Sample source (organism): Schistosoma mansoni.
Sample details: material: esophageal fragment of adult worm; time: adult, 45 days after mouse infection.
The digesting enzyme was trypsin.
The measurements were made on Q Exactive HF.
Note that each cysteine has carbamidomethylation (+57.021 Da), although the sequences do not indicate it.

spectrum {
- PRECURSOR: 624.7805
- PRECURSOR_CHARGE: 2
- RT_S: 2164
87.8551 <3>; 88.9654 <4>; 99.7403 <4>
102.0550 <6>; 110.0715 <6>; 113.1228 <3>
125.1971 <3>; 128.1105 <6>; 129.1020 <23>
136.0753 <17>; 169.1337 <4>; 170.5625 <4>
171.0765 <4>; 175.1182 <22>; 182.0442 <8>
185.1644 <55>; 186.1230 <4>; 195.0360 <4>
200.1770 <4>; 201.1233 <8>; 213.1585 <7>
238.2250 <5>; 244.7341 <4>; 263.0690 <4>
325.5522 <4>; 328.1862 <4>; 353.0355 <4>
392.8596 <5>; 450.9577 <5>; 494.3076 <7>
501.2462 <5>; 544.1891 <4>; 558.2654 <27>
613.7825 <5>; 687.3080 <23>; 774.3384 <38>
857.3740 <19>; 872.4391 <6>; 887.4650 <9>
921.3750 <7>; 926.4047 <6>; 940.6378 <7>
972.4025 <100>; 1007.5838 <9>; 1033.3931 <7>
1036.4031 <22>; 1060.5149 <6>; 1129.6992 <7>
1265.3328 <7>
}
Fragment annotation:
y1 +R	175.12
y3 +YY	501.25
y4 +G	558.27
y5 +E	687.31
y6 +S	774.34
y7 +M[Oxidation]	921.38
y8 +D	1036.40
b2 +VL	213.16
b3 +D	328.19
y7-CH4SO	857.37
y8-CH4SO	972.40
a2	185.16
internal DM[Oxidation]	263.07
E immonium	102.06
Y immonium	136.08
Possible peptides:
1. VLDM[Oxidation]SEGYYR - secure, 99%
Modifications: oxidation on M4 | Precursor error: -2.2 ppm | Measured neutral mass: 1247.546 Da